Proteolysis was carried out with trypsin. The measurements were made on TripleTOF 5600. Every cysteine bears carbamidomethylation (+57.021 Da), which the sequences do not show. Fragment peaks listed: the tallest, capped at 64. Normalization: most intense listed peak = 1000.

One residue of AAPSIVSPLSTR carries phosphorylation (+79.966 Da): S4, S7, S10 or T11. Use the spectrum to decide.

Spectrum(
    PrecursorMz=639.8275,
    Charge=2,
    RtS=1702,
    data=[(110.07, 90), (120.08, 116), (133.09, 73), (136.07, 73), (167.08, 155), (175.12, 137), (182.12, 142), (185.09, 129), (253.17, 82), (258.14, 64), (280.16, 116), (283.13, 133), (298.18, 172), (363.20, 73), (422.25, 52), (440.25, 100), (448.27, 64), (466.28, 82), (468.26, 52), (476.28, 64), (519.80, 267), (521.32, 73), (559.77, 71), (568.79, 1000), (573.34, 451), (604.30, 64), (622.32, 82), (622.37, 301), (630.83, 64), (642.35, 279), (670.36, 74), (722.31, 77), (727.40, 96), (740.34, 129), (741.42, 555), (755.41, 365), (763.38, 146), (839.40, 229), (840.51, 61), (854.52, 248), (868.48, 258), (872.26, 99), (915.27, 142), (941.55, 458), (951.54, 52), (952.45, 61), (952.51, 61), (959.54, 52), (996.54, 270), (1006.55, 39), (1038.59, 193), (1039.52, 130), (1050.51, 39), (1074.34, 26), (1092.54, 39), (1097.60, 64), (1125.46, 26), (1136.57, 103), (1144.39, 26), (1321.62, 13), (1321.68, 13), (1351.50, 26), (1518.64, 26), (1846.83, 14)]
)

b5 at 440.25, y6 at 740.34 and y7 at 839.40 can be explained by S7 but not by S4. y3 at 363.20, y4 at 476.28 and y5 at 573.34 can be explained by S7 but not by S10. On the basis of y3 at 363.20, y4 at 476.28 and y5 at 573.34, the site that fits is S7, not T11. The position is S7, as in AAPSIVS[Phospho]PLSTR.

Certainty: 99%
Fragment assignments: y10(2+) = 568.79, y7-98 = 741.42, y9-98 = 941.55, y5 = 573.34, y6-98 = 642.35, y10-98(2+) = 519.80, y8-98 = 854.52, y7 = 839.40, y10-98 = 1038.59, PSI internal = 298.18, y9 = 1039.52, y6 = 740.34, PSI-18 internal = 280.16, y10 = 1136.57, b5 = 440.25, y6-18 = 722.31, b6-18 = 521.32, y3 = 363.20, y10-18(2+) = 559.77, y4 = 476.28, y11(2+) = 604.30, p-18(2+) = 630.83, b5-18 = 422.25, b11-98 = 1006.55